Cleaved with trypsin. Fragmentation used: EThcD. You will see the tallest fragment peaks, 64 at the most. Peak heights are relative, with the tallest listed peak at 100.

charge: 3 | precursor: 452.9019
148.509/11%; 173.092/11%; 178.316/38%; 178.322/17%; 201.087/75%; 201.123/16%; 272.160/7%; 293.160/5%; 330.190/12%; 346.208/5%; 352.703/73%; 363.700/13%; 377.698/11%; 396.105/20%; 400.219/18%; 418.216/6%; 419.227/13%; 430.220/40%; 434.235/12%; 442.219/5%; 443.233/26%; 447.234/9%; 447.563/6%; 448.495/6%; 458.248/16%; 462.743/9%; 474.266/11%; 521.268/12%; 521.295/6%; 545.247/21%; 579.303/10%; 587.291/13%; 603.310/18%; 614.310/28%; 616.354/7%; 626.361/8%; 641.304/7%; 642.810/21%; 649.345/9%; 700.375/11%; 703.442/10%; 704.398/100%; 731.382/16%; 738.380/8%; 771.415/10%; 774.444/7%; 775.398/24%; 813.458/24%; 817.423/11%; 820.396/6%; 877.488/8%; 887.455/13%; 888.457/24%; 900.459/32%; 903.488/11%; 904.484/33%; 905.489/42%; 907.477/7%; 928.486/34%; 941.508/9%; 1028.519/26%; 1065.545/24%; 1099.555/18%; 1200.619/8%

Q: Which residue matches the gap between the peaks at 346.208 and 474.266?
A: The residue matching the gap of 128.058 is glutamine (Q), residue mass 128.059.

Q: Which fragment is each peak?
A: 346.208 y3, 474.266 y4, 603.310 y5, 330.190 z3, 458.248 z4, 587.291 z5, 700.375 z6, 813.458 z7, 928.486 z8, 1065.545 z9, 641.304 b5, 377.698 b6²⁺, 442.219 b7²⁺, 293.160 c2, 430.220 c3, 545.247 c4, 771.415 c6, 900.459 c7, 1028.519 c8, 1099.555 c9, 614.310 c10²⁺

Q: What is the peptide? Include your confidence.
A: FQHDLIEQAQK
P(correct): 99%

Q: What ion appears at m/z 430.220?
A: The ion at m/z 430.220 is c3, corresponding to the first 3 residues (FQH), charge 1+.

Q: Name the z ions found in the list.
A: z3, z4, z5, z6, z7, z8 and z9.

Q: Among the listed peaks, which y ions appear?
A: y3, y4 and y5.